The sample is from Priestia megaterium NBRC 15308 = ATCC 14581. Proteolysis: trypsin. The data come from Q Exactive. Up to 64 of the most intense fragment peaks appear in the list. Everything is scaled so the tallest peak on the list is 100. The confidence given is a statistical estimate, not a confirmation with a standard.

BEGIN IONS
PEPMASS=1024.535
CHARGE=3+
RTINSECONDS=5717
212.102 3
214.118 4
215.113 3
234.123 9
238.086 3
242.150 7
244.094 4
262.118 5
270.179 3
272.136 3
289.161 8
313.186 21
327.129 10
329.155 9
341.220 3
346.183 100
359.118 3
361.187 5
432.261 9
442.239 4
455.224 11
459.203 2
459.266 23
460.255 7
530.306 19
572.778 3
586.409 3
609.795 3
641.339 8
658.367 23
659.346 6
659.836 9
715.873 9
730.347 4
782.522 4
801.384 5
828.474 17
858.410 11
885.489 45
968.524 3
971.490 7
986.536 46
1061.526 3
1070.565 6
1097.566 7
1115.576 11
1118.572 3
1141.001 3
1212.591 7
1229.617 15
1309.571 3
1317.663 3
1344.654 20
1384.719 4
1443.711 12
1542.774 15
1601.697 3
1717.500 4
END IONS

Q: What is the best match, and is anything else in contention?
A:
1. VVNFPNDKFQAGLVVVDNETGGIQAIGGGR (high)

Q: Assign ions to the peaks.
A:
212.102: PN internal
214.118: VN internal
215.113: y2-NH3
234.123: NF-CO internal
242.150: IQ internal
244.094: NE internal
262.118: NF internal
270.179: GLV internal
272.136: y3-NH3
289.161: y3
313.186: b3
327.129: PND internal
329.155: y4-NH3
341.220: AGLV internal
346.183: y4
359.118: DNE internal
361.187: VNF internal
432.261: a4
442.239: b4-H2O
455.224: PNDK internal
459.266: y5
460.255: b4
530.306: y6
641.339: y7-NH3
658.367: y7
659.346: b12 2+
715.873: b13 2+
730.347: PNDKFQ internal
828.474: y9
885.489: y10
968.524: y11-H2O
986.536: y11
1061.526: b9
1070.565: y22-H2O 2+
1097.566: y12-H2O
1115.576: y12
1212.591: y13-NH3
1229.617: y13
1317.663: b12
1344.654: y14
1443.711: y15
1542.774: y16

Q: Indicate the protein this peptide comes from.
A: Penicillin-binding protein 1A/1B (ponA, A0A0B6AZ34), residues 343 to 372.